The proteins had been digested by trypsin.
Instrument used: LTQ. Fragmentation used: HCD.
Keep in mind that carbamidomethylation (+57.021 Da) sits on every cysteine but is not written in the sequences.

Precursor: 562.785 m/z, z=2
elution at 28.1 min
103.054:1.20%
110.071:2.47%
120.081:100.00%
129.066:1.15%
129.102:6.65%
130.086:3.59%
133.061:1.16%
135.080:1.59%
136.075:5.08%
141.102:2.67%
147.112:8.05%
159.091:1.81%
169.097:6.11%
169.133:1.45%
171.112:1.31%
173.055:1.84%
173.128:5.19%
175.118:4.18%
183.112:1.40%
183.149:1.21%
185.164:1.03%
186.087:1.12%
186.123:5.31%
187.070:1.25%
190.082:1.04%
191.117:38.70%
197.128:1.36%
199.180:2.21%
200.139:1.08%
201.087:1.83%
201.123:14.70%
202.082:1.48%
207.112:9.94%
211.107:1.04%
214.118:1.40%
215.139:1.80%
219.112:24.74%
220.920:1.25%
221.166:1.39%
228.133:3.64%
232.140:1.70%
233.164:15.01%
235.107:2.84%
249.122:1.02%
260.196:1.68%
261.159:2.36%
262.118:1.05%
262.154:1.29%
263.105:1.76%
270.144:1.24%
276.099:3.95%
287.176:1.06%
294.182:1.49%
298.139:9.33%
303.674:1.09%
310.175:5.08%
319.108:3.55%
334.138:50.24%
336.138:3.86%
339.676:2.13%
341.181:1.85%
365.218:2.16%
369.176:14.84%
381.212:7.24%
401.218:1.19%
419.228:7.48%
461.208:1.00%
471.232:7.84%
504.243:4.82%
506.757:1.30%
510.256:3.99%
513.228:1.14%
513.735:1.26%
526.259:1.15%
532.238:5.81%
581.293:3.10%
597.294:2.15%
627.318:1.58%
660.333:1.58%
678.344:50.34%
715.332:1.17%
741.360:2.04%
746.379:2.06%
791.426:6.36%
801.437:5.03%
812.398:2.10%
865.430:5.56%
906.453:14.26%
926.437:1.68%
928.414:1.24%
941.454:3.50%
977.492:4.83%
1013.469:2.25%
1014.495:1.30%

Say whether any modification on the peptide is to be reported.
Nope.

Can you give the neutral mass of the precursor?
Mass (neutral) 1123.555 Da, computed as (m/z − 1.00728) × 2.

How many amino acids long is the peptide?
The peptide has 10 residues.

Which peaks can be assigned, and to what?
ion	m/z
Imm-F	120.081
y6+	678.344
b3+	334.138
a2+	191.117
b2+	219.112
PAEA internal	369.176
y8+	906.453
AY-CO internal	207.112
PAE internal	298.139
y1+	147.112
y3+	381.212
y1-H2O+	129.102
y7+	791.426
PA internal	169.097
PAEAY internal	532.238
Imm-Y	136.075
y2+	310.175
y9+	977.492
y4+	510.256
y1-NH3+	130.086
y5+	581.293
AY internal	235.107
PA-CO internal	141.102
y6++	339.676
AE internal	201.087
y6-H2O+	660.333
AD internal	187.070
b5-H2O+	526.259

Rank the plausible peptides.
FADIPAEAYK
Est. probability: 0.99